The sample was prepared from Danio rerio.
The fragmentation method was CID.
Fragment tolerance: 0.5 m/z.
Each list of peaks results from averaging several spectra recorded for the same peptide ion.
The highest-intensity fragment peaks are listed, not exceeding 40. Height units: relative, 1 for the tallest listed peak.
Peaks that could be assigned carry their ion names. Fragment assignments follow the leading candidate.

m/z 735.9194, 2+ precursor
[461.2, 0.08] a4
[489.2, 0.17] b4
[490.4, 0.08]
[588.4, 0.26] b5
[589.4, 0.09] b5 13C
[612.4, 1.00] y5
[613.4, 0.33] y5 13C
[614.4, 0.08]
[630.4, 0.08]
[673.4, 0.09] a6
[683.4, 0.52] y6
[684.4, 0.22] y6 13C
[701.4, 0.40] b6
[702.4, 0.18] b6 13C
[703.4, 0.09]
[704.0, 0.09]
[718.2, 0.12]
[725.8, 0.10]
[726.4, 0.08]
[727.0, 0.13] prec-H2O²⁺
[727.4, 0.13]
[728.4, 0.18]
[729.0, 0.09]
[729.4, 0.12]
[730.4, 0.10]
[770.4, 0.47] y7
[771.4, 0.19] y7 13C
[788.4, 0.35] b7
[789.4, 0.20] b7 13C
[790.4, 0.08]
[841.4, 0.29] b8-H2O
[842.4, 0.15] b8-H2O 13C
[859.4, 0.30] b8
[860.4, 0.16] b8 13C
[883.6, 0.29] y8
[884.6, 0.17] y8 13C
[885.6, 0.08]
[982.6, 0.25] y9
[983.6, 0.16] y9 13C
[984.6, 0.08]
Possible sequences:
1. DPLYVLSAPNLLR (strong, 90%)
Formula: C68H111N17O19
Calculated monoisotopic mass: 1469.8242 Da